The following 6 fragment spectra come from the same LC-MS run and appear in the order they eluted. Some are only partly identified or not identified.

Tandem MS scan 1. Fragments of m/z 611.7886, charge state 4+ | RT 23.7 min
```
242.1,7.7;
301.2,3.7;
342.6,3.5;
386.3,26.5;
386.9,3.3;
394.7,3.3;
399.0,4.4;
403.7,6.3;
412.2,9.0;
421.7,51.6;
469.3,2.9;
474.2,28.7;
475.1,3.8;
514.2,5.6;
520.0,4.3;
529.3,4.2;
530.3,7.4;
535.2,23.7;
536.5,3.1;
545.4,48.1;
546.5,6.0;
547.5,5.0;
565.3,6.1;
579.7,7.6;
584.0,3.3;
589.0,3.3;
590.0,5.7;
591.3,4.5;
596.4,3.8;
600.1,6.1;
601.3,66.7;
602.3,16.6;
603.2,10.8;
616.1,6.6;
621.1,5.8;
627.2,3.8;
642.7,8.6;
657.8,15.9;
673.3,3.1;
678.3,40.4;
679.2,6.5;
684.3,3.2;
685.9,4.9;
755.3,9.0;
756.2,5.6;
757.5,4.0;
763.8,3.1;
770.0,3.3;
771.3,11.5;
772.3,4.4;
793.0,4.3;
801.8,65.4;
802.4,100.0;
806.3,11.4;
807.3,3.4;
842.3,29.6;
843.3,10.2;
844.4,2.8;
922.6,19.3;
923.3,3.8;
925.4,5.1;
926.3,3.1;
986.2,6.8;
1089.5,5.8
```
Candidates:
  (tmt)-GDAGAP(ox)GAP(ox)GSQGAP(ox)GLQGM(ox)P(ox)GER - weak
Fragment annotation: 386.3 b7++, 421.7 b8++, 474.2 y4, 475.1 y4 isotope, 530.3 b4, 545.4 y10++, 601.3 b5, 602.3 b5 isotope, 642.7 b13++, 673.3 y13++, 678.3 y6 or b14++, 771.3 b7, 772.3 b7 isotope, 801.8 y16++, 806.3 y7, 807.3 y7 isotope, 842.3 b8, 843.3 b8 isotope, 922.6 y19++, 1089.5 y10

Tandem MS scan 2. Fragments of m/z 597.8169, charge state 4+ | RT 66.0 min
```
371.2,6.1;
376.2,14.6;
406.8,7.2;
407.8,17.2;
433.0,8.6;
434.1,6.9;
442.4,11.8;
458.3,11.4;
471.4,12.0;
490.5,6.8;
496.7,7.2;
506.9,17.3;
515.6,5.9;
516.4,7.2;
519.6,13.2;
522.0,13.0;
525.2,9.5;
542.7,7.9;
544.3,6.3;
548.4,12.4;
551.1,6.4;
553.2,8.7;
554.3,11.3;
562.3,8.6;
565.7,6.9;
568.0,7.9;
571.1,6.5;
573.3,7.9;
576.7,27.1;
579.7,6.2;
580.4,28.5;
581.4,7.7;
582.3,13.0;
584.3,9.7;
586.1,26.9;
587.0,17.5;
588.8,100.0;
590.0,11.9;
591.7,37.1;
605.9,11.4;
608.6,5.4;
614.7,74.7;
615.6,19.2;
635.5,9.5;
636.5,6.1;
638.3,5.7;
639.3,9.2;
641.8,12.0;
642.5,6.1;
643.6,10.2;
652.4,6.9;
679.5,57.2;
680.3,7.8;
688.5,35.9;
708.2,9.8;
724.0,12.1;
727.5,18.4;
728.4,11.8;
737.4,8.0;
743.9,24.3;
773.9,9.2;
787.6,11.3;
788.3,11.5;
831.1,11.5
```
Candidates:
  (tmt)-GTILISSEEGETEANNHK(tmt) at M+1 - very strong
Chemical formula: C95[13C]8H169N25[15N]2O37 | Residues whose order the peaks leave open: G1-I5, G10-T12, E13-H17
Fragment annotation: 376.2 y1, 580.4 b9++, 614.7 y9++, 679.5 y10++, 724.0 b12++, 727.5 b5, 743.9 y11++, 787.6 y12++, 831.1 y13++

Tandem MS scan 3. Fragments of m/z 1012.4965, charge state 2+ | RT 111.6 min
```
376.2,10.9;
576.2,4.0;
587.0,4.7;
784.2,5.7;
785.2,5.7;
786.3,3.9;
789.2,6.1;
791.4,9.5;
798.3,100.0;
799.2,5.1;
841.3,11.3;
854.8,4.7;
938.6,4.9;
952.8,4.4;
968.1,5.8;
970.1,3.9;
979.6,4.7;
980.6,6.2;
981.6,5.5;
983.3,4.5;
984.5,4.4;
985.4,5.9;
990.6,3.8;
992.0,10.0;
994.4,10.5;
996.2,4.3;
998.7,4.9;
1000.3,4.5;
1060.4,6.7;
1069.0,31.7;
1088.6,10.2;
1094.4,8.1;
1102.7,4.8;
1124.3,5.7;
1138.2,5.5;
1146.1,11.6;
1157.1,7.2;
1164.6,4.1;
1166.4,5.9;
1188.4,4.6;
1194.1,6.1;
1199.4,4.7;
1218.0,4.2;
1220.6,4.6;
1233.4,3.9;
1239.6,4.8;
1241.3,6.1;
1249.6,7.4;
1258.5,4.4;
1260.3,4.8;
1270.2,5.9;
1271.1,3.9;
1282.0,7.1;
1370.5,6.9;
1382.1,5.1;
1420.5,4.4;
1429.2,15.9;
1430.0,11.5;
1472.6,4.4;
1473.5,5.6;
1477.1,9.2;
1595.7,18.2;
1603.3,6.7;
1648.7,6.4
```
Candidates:
  AEDIPQMDDAFSQTVK(tmt) - very strong
Chemical formula: C84[13C]4H139N20[15N]O31S | Residues whose order the peaks leave open: A1-I4, P5-Q6, D8-A10, S12-Q13, T14-V15
Fragment annotation: 376.2 y1, 576.2 y3, 785.2 b7, 791.4 y5, 798.3 y12++, 938.6 y6, 1233.4 b11, 1239.6 y9, 1370.5 y10, 1595.7 y12, 1648.7 b15

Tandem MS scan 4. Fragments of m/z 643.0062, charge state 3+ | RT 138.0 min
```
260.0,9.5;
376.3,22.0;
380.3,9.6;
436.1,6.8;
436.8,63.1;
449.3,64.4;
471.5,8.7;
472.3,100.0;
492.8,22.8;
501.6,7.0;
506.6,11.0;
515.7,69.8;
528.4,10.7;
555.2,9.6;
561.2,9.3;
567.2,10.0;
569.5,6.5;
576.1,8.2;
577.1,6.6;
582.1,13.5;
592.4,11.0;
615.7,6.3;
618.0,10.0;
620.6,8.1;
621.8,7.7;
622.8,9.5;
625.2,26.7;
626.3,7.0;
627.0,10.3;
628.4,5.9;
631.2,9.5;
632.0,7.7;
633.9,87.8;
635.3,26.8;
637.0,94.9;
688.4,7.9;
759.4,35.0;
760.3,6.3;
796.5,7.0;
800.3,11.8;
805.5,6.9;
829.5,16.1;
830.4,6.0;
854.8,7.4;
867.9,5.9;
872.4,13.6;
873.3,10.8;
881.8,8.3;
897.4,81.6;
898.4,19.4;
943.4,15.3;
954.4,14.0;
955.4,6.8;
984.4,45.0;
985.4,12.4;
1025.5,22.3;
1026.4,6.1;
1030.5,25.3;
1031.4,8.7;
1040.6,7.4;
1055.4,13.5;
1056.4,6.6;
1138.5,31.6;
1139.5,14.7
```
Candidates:
  (tmt)-SELEAIASPPAETHVF - very strong
Chemical formula: C84[13C]4H136N19[15N]O28 | Peptide ends: one end was not made by the enzyme | Residues whose order the peaks leave open: S1-E4, P10-V15
Fragment annotation: 380.3 b5++, 436.8 b6++, 449.3 y8++, 472.3 b7++, 492.8 y9++, 515.7 b8++, 528.4 y10++, 620.6 y12++, 637.0 prec-H2O+++, 688.4 b4, 759.4 b5, 760.3 b5 isotope, 800.3 y7, 872.4 b6 or b15-H2O++, 881.8 b15++, 897.4 y8, 898.4 y8 isotope, 943.4 b7, 984.4 y9, 985.4 y9 isotope, 1030.5 b8, 1031.4 b8 isotope, 1055.4 y10, 1056.4 y10 isotope

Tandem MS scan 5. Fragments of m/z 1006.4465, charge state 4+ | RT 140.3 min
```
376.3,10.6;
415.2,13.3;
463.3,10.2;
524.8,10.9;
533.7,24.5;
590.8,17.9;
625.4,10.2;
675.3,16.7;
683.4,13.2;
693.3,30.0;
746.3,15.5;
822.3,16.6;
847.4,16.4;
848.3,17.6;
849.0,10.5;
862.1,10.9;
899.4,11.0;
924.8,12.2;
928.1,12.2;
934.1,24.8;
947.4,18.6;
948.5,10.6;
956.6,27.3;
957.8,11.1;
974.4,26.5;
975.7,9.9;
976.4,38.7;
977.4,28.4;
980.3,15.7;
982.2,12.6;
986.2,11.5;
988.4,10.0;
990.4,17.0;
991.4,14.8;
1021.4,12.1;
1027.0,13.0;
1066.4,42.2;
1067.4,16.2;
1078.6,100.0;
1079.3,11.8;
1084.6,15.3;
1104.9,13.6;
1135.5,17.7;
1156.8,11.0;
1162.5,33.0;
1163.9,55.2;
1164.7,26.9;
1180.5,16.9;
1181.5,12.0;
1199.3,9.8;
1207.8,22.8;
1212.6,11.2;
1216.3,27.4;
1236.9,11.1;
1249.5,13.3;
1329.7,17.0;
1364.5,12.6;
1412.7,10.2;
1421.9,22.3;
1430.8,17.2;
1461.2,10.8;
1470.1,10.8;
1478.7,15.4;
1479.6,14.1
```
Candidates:
  (tmt)-GQPYATEWSDDESGNPFGGSETN(deam)GGANPFEDDSK(tmt) at M+1 - strong
Chemical formula: C166[13C]8H247N41[15N]2O67 | Residues whose order the peaks leave open: G1-Q2, P3-Y4, D11-E12, P16-F17, S20-N23, G24-A26, P28-F29
Fragment annotation: 376.3 y1, 415.2 b2, 463.3 y2, 533.7 y7++, 590.8 y8++, 675.3 b4, 683.4 y11++, 693.3 y4, 746.3 b5, 822.3 y5, 847.4 b6, 899.4 y15++, 956.6 y17++, 976.4 b7, 977.4 b7 isotope, 1066.4 y7, 1067.4 y7 isotope, 1078.6 y19++, 1084.6 b18++, 1135.5 y20++, 1162.5 b8, 1163.9 y21++, 1180.5 y8, 1181.5 y8 isotope, 1207.8 y22++, 1249.5 b9, 1329.7 y24++, 1364.5 b10, 1412.7 b26-H2O++, 1430.8 y26++, 1478.7 b27++

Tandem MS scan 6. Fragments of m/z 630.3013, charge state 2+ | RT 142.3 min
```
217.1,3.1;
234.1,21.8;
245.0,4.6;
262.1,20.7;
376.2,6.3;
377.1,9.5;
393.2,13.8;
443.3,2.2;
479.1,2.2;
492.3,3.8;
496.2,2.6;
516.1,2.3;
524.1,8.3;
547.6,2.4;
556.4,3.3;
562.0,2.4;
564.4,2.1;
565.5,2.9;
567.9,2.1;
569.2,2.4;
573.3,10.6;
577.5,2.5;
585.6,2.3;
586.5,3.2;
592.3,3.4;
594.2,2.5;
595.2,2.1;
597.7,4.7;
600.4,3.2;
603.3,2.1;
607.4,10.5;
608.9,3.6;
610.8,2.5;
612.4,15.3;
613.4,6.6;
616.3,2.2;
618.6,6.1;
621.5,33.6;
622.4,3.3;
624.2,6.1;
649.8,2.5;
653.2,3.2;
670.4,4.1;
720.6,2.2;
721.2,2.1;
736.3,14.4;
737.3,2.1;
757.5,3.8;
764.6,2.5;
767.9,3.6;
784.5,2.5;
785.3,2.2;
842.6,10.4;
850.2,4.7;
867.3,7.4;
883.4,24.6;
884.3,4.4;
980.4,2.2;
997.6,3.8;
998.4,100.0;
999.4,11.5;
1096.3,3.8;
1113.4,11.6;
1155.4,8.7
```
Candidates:
  VHGVVFEDDSR - strong
Chemical formula: C54H82N16O19 | Residues whose order the peaks leave open: V1-V4, V5-D8, S10-R11
Fragment annotation: 245.0 y2-NH3, 262.1 y2, 377.1 y3, 393.2 b4, 621.5 prec-H2O++, 867.3 y7, 883.4 b8, 884.3 b8 isotope, 980.4 b9-H2O, 998.4 b9, 999.4 b9 isotope

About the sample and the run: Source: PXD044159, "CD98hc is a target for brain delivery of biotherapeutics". The sample comes from Homo sapiens. The protease used was trypsin. The spectra come from Orbitrap Fusion, and fragmentation was by CID. Fragments were measured at unit resolution, so match them within 0.5 m/z.